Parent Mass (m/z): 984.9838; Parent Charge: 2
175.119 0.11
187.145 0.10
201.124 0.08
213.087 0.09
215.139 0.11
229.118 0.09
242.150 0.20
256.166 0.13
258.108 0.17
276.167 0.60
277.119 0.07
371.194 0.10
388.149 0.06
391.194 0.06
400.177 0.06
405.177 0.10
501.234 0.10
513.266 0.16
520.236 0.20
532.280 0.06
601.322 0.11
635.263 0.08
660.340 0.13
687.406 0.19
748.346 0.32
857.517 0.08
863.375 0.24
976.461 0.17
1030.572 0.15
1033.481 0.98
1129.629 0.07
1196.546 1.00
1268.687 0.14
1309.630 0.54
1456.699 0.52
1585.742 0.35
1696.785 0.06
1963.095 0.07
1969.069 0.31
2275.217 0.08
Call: AALQEFLYGLDLDEDTR - confident
PTMs: none
Monoisotopic mass: 1967.9476 Da
Mass error: +2.7 ppm
Share of listed intensity explained: 78%
Bond coverage: 14 of 16
Protein: Histidine--tRNA ligase (hisS, A0ABY3ZAT1)
Location: 179-195
Protein's organism: Streptomyces rimosus
Precursor neutral mass: 1967.953 Da
Residues whose order the peaks leave open: A1-L3
Peaks accounted for:
ion	m/z
y1	175.119
internal-LD-CO	201.124
internal-LD	229.118
internal-LQ	242.150
b3	256.166
internal-QE	258.108
y2	276.167
internal-EF	277.119
internal-LQE	371.194
y3	391.194
internal-QEF	405.177
b5	513.266
y4	520.236
y5	635.263
b6	660.340
y6	748.346
y7	863.375
y8	976.461
y9	1033.481
y10	1196.546
y11	1309.630
y12	1456.699
y13	1585.742
y14-NH3	1696.785

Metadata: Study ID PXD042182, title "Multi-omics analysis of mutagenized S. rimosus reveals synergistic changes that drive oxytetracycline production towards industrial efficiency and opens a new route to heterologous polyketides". The sample was prepared from Streptomyces rimosus subsp. rimosus. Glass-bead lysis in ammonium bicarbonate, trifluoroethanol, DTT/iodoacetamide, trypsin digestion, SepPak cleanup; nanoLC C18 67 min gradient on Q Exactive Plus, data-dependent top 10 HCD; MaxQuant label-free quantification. Conditions of this sample: material: cells. The protease here was trypsin. Fragments with a clear isotope pattern were recalculated as singly charged ions.